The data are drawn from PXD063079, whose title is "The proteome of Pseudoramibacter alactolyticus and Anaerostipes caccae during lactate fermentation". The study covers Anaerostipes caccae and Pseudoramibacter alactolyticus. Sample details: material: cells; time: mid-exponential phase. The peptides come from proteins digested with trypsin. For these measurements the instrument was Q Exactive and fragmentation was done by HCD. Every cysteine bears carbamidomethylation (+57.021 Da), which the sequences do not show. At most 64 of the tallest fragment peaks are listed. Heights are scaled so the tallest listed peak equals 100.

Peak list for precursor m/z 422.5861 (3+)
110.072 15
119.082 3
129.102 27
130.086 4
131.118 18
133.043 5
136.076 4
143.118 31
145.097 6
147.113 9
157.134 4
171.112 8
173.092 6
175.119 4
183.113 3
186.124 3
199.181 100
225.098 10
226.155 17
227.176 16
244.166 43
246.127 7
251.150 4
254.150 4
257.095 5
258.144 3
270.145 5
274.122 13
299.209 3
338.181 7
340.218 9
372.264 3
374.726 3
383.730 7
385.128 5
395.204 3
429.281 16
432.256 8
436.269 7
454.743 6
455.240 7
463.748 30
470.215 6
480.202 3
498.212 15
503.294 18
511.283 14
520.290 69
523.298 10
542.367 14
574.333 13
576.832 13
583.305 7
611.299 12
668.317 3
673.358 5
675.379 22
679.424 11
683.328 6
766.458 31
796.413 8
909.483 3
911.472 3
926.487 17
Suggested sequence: LILCSHLGKPK
How sure: 99%
Chemical formula: C57H100N16O14S | Mass error: +3.1 ppm | Bonds covered: 10 of 10 | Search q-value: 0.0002 | Source protein: Phosphoglycerate kinase (pgk, B0MGD2) | Protein positions: 55-65 | Taxon: Anaerostipes caccae | Precursor neutral mass: 1264.736 Da | Order not fixed by the main ion series: none
Annotation: {"H immonium": 110.072, "y1-H2O+": 129.102, "y1-NH3+": 130.086, "C(cam) immonium": 133.043, "int LG-CO": 143.118, "y1+": 147.113, "int LG": 171.112, "int GK": 186.124, "a2+": 199.181, "int SH": 225.098, "y2-H2O+": 226.155, "b2+": 227.176, "y2+": 244.166, "int LC-CO": 246.127, "int HL": 251.150, "int LC": 274.122, "int LGK": 299.209, "int SHL": 338.181, "y6++": 340.218, "y3+": 372.264, "y7-H2O++": 374.726, "y7++": 383.730, "int CSH": 385.128, "int SHLG": 395.204, "y4+": 429.281, "int HLGK": 436.269, "y8-H2O++": 454.743, "y8++": 463.748, "int LCSH": 498.212, "y9-H2O++": 511.283, "y9++": 520.290, "y5+": 542.367, "y10++": 576.832, "y6+": 679.424, "y7+": 766.458, "y8+": 926.487}